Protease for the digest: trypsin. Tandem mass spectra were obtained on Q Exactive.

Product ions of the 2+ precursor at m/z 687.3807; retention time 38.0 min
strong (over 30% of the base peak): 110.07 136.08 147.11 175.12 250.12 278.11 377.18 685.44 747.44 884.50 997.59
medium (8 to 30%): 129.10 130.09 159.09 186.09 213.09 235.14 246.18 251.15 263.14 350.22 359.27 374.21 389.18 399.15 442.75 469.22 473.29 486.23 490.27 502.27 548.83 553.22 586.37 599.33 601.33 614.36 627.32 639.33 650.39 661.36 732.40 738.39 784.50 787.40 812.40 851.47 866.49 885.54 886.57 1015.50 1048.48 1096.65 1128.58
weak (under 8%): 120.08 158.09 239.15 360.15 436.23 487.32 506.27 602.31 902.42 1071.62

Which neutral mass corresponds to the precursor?
M = (m/z − 1.00728) × 2 = 1372.747 Da.

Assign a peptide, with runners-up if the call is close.
  NYVLHPYQLVK | 0.99

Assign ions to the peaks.
ion	m/z
imm. H	110.07
y1-H2O+	129.10
y1-NH3+	130.09
imm. Y	136.08
y1+	147.11
int(YV-CO)	235.14
y2+	246.18
a2+	250.12
int(LH)	251.15
int(YV)	263.14
b2+	278.11
int(VLH)	350.22
y3+	359.27
b3-NH3+	360.15
b3+	377.18
int(PYQ)	389.18
y7++	442.75
y4+	487.32
b4+	490.27
int(PYQL)	502.27
y9++	548.83
a5+	599.33
int(PYQLV)	601.33
b5+	627.32
y5+	650.39
y6+	747.44
y7+	884.50
y8+	997.59
b8+	1015.50
y9+	1096.65
b9+	1128.58

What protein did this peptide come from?
Peptide chain release factor 2 (prfB, Q0RR11), residues 322 to 332.

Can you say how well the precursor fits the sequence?
We calculate m/z 687.3824, so the error is -2.5 ppm.